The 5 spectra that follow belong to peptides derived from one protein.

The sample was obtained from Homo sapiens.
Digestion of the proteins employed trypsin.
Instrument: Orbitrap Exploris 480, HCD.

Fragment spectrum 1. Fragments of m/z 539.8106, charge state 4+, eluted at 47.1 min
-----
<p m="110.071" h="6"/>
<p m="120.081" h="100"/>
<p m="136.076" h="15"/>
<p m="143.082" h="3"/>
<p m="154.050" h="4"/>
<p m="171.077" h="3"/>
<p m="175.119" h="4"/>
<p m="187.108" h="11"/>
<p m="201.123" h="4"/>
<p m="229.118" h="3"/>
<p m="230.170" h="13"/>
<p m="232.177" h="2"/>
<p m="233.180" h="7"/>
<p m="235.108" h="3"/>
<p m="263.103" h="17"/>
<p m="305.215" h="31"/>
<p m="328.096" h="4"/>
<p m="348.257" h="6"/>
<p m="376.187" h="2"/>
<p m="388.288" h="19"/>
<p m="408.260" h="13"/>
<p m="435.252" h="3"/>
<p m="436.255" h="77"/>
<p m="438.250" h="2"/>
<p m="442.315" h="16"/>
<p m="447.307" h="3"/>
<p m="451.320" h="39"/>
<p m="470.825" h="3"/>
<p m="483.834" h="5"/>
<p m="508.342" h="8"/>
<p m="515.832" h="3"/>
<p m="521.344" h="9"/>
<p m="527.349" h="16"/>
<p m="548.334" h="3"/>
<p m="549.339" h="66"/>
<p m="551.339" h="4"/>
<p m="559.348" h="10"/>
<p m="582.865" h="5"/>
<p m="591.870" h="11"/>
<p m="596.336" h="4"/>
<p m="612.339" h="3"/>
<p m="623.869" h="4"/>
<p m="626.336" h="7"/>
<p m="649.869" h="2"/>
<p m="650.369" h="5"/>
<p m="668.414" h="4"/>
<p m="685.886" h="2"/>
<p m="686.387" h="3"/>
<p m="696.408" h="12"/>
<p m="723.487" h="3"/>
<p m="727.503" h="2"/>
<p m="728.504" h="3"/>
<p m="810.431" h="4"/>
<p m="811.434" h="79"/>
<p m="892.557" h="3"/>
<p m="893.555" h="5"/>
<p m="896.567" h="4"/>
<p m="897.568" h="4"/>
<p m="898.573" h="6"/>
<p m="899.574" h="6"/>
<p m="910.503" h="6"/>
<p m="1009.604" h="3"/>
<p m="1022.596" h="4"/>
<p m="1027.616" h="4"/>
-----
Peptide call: [TMTpro]-MIFDVESM[Oxidation]K[TMTpro]K[TMTpro]
Confidence: almost certain
Peaks accounted for:
ion	m/z
y1	451.320
y2²⁺	442.315
y3²⁺	515.832
y4²⁺	559.348
y5²⁺	623.869
b1	436.255
b2	549.339
b3	696.408
b4	811.434
b5	910.503
y3-CH4SO²⁺	483.834
y4-CH4SO²⁺	527.349
y5-CH4SO²⁺	591.870
a1	408.260
a2	521.344
a3	668.414
internal-VE-CO	201.123
internal-VE	229.118
internal-FD-CO	235.108
internal-FD	263.103
internal-IFD	376.187
immonium F	120.081
whole tag	305.215

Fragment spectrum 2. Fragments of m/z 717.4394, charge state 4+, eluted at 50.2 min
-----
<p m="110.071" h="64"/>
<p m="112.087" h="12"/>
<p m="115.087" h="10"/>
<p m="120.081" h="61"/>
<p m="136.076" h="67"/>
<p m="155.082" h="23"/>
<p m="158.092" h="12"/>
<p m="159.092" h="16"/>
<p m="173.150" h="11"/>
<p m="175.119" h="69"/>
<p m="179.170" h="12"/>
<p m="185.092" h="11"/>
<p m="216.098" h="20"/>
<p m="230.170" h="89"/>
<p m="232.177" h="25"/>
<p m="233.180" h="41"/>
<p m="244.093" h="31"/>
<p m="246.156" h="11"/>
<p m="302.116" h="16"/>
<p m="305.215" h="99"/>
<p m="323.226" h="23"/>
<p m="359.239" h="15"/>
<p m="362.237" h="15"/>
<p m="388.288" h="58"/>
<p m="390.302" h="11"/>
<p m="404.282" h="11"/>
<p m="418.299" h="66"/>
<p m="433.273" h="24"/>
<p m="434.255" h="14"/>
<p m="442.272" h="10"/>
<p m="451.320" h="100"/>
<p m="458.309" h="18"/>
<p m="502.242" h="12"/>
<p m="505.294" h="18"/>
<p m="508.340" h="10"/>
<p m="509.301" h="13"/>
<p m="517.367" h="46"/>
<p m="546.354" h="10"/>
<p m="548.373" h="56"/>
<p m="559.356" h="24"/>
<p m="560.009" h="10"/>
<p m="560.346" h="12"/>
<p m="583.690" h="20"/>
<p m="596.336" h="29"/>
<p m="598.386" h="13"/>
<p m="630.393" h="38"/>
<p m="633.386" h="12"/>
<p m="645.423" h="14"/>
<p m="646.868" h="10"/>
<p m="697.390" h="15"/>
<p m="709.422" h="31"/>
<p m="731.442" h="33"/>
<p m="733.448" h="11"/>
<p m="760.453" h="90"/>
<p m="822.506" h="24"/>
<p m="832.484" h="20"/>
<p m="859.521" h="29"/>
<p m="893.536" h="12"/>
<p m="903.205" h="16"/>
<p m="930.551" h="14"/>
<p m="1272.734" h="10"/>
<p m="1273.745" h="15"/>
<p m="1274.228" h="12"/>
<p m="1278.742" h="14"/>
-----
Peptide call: [TMTpro]-GFSLLATEDK[TMTpro]EALK[TMTpro]K[TMTpro]
Confidence: almost certain
Peaks accounted for:
ion	m/z
y1	451.320
b1	362.237
b2	509.301
b3	596.336
b4	709.422
b5	822.506
b6	893.536
immonium F	120.081
whole tag	305.215

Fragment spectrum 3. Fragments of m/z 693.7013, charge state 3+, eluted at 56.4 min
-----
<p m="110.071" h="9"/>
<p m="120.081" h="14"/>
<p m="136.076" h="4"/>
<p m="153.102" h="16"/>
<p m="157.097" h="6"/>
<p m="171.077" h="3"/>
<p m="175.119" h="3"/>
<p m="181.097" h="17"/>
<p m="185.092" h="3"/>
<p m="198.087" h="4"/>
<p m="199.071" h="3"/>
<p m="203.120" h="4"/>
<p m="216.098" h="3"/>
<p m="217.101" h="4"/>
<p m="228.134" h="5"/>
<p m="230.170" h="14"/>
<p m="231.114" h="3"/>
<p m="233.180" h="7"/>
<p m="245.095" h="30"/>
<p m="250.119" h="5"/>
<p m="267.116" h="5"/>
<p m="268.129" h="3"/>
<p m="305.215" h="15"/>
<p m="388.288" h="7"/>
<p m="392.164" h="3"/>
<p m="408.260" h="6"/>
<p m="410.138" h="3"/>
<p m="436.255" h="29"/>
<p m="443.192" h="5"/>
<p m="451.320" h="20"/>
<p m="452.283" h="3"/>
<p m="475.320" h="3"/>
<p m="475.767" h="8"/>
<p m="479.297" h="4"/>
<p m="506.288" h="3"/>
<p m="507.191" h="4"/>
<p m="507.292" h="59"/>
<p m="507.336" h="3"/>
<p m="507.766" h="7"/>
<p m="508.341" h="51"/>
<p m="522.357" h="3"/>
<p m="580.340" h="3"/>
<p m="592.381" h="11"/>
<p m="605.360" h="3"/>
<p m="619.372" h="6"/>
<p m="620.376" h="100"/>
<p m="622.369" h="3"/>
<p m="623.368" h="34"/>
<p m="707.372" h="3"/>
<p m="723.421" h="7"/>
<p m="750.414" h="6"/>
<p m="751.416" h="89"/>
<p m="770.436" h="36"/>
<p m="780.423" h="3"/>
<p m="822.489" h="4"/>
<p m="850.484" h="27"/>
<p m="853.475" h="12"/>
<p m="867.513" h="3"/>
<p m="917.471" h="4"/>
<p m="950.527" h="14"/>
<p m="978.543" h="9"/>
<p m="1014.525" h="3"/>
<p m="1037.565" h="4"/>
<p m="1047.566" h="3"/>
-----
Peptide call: [TMTpro]-MAIMVQSPM[Oxidation]FDGK[TMTpro]
Confidence: almost certain
Peaks accounted for:
ion	m/z
y1	451.320
y2	508.341
y3	623.368
y4	770.436
y5	917.471
y6	1014.525
y6²⁺	507.766
b1	436.255
b2	507.292
b3	620.376
b4	751.416
b5	850.484
b6	978.543
y3-H2O	605.360
y5-CH4SO	853.475
y6-CH4SO	950.527
y6-CH4SO²⁺	475.767
y7-CH4SO	1037.565
b7-H2O	1047.566
a1	408.260
a2	479.297
a3	592.381
a4	723.421
a5	822.489
internal-SP-CO	157.097
internal-SP	185.092
internal-QS-H2O	198.087
internal-MV-CO	203.120
internal-QS	216.098
internal-PM[Oxidation]-CO	217.101
internal-VQ	228.134
internal-MV	231.114
internal-PM[Oxidation]	245.095
internal-PM[Oxidation]F	392.164
internal-M[Oxidation]FD	410.138
internal-PM[Oxidation]FD	507.191
immonium F	120.081
whole tag	305.215

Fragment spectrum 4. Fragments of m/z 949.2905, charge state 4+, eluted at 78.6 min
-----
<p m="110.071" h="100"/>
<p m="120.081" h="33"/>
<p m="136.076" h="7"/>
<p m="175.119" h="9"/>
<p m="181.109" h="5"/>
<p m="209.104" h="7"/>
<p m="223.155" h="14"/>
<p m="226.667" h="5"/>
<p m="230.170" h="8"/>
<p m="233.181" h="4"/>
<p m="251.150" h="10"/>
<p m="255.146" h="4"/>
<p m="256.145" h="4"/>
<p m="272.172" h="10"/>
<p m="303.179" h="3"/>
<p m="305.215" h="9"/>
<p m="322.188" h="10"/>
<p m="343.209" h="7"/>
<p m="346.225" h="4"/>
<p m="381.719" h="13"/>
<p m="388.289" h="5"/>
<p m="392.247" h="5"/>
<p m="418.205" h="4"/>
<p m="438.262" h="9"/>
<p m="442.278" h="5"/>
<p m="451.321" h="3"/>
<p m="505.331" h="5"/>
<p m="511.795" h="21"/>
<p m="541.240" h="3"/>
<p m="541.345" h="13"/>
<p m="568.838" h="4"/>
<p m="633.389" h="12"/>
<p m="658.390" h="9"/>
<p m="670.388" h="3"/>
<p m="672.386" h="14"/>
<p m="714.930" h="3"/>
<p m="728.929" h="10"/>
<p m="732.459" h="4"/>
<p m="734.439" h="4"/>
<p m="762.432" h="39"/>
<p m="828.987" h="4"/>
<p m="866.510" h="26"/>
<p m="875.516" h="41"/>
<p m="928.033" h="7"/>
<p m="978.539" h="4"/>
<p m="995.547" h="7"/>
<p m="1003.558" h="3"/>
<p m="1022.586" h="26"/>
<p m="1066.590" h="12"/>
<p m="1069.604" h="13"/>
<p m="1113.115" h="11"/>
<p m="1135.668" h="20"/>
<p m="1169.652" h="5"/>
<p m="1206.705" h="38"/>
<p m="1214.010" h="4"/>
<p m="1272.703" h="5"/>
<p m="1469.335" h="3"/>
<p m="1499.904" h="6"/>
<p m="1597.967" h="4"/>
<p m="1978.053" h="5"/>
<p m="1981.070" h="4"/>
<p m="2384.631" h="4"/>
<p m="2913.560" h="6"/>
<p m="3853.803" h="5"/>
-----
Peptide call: [TMTpro]-SLQELFLAHILSPWGAEVK[TMTpro]AEPVEVVAPR
Confidence: almost certain
Peaks accounted for:
ion	m/z
y1	175.119
y2	272.172
y3	343.209
y4	442.278
y5	541.345
y6	670.388
y8	866.510
y9	995.547
y10	1066.590
y12	1597.967
y15²⁺	928.033
y17²⁺	1069.604
y18²⁺	1113.115
y19²⁺	1169.652
b1	392.247
b2	505.331
b3	633.389
b4	762.432
b5	875.516
b6	1022.586
b7	1135.668
b8	1206.705
b9²⁺	672.386
b10²⁺	728.929
b12²⁺	828.987
y2-NH3	255.146
a4	734.439
internal-AH-CO	181.109
internal-AH	209.104
internal-HI-CO	223.155
internal-HI	251.150
internal-LAH	322.188
internal-PWGAE	541.240
internal-AEVK[TMTpro]	732.459
immonium H	110.071
immonium F	120.081
whole tag	305.215

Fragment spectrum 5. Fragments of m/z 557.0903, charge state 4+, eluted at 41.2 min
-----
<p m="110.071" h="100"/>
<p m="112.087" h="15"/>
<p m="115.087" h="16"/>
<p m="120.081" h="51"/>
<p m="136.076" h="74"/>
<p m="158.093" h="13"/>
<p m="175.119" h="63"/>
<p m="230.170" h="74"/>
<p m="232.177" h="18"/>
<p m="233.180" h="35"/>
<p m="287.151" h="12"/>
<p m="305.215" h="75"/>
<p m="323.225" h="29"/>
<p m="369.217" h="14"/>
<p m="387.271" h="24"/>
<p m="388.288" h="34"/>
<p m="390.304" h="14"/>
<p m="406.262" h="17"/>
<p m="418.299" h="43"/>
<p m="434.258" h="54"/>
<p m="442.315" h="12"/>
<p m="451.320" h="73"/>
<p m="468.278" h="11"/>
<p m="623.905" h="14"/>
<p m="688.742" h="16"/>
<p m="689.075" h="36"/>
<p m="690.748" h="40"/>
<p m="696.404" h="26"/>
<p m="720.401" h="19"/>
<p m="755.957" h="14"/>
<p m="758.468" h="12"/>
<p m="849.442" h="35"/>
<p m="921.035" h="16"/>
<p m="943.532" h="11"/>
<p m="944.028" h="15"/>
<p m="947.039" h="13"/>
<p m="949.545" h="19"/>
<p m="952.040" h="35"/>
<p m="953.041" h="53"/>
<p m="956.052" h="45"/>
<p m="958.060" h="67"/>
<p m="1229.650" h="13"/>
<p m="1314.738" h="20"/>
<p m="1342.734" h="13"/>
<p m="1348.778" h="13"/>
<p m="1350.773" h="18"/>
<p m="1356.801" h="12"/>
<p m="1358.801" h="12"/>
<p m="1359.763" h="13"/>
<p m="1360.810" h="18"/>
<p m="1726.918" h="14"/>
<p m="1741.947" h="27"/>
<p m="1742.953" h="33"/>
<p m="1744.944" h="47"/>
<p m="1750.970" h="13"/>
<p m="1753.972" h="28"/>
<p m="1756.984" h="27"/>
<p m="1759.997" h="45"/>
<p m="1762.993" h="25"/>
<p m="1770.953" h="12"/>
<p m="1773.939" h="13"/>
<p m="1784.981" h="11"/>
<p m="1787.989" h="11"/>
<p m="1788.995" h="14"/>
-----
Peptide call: [TMTpro]-EFREISYLK[TMTpro]K[TMTpro]
Confidence: almost certain
Peaks accounted for:
ion	m/z
y1	451.320
y2²⁺	442.315
y5²⁺	623.905
b1	434.258
b3²⁺	369.217
b7	1229.650
b8	1342.734
b3-NH3	720.401
b4-NH3	849.442
a1	406.262
a8	1314.738
immonium R-NH3	112.087
immonium F	120.081
immonium Y	136.076
whole tag	305.215

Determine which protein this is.
Poly [ADP-ribose] polymerase 1 (PARP1, P09874).

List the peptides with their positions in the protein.
MAIMVQSPMFDGK (35-47), GFSLLATEDKEALKK (183-197), EFREISYLKK (338-347), SLQELFLAHILSPWGAEVKAEPVEVVAPR (468-496), MIFDVESMKK (675-684).

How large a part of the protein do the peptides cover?
77 of 1014 amino acid residues (8%).